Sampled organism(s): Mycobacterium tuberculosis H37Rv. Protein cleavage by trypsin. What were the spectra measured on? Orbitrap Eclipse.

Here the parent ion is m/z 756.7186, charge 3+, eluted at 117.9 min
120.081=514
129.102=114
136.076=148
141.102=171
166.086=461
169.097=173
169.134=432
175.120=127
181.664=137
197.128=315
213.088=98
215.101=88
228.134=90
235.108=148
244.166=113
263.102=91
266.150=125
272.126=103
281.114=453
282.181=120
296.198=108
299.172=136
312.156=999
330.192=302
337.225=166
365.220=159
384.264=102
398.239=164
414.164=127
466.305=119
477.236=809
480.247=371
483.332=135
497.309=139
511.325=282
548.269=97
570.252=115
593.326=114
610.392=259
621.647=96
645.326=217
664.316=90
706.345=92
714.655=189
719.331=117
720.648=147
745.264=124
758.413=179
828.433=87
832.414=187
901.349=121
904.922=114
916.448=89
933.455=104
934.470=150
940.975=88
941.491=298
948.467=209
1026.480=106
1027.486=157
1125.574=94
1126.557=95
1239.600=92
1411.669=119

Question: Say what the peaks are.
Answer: [(120.081, "immonium F"), (166.086, "y1"), (228.134, "int GIG"), (263.102, "y2-H2O"), (266.150, "int PAP"), (272.126, "int DGV"), (281.114, "y2"), (282.181, "int LPA"), (299.172, "int GIGA"), (312.156, "int PVD"), (365.220, "int PAPV"), (414.164, "int DPSN"), (477.236, "y4"), (480.247, "int PAPVD"), (483.332, "a6"), (511.325, "b6"), (548.269, "y5"), (570.252, "int PSNDGV"), (610.392, "b7"), (645.326, "y6"), (758.413, "y7"), (941.491, "b10"), (1125.574, "b12"), (1126.557, "y11-NH3"), (1239.600, "b13"), (1411.669, "b15")]

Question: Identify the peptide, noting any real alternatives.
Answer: LGIGAVVTDDPSNDGVLPAPVDF, 0.99

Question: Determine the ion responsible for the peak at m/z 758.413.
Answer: The signal at m/z 758.413 is annotated y7: the last 7 residues (LPAPVDF), charge 1+.

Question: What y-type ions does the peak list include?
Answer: y1, y2, y4, y5, y6 and y7.